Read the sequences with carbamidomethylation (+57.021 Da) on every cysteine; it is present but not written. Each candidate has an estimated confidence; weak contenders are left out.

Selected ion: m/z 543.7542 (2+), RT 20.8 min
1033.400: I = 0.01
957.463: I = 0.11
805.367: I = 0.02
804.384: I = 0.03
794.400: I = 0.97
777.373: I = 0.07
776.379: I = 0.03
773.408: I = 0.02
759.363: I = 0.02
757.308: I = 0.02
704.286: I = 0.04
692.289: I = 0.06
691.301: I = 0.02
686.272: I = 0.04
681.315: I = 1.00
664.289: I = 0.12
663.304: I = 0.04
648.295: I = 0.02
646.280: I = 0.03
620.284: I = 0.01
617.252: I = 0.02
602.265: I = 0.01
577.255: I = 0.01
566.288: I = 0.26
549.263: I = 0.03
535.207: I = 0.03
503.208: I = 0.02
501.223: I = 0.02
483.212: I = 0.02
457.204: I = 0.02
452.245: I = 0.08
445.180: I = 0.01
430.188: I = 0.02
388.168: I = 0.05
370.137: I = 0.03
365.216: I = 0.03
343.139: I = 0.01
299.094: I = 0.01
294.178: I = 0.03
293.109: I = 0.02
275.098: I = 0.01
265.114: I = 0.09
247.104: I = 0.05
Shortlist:
- EYLDNSAFK, probability 99%
Molecular formula: C49H71N11O17
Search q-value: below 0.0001
Protein match: Mitochondrial glyco protein (PDIGIT_LOCUS12127, A0A9W4XSG3)
Organism: Periconia digitata
Peaks accounted for: [(294.178, "y2"), (365.216, "y3"), (452.245, "y4"), (566.288, "y5"), (681.315, "y6"), (794.400, "y7"), (957.463, "y8"), (293.109, "b2"), (549.263, "y5-NH3"), (663.304, "y6-H2O"), (664.289, "y6-NH3"), (776.379, "y7-H2O"), (777.373, "y7-NH3"), (275.098, "b2-H2O"), (503.208, "b4-H2O"), (617.252, "b5-H2O"), (704.286, "b6-H2O"), (265.114, "a2"), (430.188, "int. LDNS")]

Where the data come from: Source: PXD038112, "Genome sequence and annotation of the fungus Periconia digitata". Source species: Periconia digitata. Sample details: strain: Y3 (CNCM I-4278); material: mycelium. Digestion was done with trypsin. Mass spectrometer: timsTOF Pro.